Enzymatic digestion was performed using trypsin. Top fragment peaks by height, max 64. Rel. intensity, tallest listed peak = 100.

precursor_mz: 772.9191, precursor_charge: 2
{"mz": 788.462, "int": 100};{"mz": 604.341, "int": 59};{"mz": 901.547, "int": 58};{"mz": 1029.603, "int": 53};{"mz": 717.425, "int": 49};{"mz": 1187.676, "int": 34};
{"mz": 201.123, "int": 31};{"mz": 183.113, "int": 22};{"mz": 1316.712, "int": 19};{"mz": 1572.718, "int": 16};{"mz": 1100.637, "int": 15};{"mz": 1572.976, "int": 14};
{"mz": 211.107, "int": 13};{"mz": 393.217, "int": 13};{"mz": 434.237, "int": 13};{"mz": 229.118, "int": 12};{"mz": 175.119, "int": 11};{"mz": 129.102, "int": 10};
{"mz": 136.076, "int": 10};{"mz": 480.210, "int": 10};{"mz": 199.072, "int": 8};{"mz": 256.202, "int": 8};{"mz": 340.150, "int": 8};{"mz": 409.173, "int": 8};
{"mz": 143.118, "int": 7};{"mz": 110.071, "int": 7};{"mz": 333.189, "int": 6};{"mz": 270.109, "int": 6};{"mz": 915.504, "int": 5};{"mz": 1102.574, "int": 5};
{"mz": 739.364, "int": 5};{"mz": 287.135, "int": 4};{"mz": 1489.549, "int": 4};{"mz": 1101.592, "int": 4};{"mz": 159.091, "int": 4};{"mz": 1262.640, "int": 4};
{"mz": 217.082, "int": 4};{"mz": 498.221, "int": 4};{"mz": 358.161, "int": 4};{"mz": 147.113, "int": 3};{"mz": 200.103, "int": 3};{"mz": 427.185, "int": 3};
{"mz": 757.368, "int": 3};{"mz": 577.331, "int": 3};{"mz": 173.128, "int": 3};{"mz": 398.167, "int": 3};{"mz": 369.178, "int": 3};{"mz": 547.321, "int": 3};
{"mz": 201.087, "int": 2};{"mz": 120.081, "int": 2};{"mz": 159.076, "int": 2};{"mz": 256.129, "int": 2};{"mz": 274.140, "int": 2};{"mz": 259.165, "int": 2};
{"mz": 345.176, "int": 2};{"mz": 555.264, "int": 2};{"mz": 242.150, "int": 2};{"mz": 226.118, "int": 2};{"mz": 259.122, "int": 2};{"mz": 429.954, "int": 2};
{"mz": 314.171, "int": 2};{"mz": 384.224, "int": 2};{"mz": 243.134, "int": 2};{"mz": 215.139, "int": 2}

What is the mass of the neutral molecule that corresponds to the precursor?
1543.824 Da, where the mass equals 2 times (m/z − 1.00728).

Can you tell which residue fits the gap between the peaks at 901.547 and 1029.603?
Gap of 128.056 observed, consistent with residue mass 128.059 for glutamine (Q).

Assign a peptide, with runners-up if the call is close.
EVESAQLALGLTGTR (prob. 99%)

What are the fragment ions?
int. SA 159.076, y1+ 175.119, int. ES-H2O 199.072, int. AQ 200.103, a2+ 201.123, b2-H2O+ 211.107, int. LT 215.139, int. ES 217.082, b2+ 229.118, int. QL 242.150, int. SAQ 287.135, y3+ 333.189, b3-H2O+ 340.150, b3+ 358.161, int. AQLA 384.224, b4-H2O+ 427.185, y4+ 434.237, b5-H2O+ 498.221, y5+ 547.321, y6+ 604.341, y7+ 717.425, b7-H2O+ 739.364, b7+ 757.368, y8+ 788.462, y9+ 901.547, y10+ 1029.603, y11+ 1100.637, y12+ 1187.676, y13+ 1316.712

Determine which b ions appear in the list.
b2, b3 and b7.

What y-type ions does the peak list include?
y1, y3, y4, y5, y6, y7, y8, y9, y10, y11, y12 and y13.